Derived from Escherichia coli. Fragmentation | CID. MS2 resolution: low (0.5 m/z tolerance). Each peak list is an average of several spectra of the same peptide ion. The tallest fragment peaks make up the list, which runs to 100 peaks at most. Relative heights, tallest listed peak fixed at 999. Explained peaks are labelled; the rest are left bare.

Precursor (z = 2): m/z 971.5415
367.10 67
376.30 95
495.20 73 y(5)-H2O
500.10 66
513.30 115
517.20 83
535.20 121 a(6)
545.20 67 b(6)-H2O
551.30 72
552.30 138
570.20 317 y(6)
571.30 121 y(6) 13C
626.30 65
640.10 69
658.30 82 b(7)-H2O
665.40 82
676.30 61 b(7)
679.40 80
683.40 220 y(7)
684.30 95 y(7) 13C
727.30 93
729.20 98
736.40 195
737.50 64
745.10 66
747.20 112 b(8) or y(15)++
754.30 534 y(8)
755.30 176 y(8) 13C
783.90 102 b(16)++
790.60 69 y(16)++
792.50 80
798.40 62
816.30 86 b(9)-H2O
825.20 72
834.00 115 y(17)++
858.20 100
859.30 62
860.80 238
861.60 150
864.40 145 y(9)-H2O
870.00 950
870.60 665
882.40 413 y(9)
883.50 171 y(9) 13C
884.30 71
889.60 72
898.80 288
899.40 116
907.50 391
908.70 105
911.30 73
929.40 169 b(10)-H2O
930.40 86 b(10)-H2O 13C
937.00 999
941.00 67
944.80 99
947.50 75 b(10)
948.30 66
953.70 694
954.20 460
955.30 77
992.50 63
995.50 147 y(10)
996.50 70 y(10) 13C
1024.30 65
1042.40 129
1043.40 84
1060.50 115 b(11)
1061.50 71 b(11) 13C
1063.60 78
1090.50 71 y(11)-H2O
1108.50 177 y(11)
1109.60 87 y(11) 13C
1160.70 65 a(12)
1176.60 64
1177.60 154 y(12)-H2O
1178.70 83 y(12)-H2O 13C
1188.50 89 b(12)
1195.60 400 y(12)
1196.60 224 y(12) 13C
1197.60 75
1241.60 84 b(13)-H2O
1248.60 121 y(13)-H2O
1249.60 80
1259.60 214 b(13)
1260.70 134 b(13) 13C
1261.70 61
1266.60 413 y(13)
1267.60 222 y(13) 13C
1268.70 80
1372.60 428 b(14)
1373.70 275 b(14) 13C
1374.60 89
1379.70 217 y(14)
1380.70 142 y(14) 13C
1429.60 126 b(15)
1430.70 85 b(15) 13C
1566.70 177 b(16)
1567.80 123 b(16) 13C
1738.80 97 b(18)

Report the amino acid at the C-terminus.
Residue: lysine (K).

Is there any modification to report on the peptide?
No modifications to list.

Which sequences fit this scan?
FGASSLLASLLKALGHGDGK 0.99

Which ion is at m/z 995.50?
Peak at m/z 995.50, assigned y(10): the last 10 residues (LKALGHGDGK), charge 1+.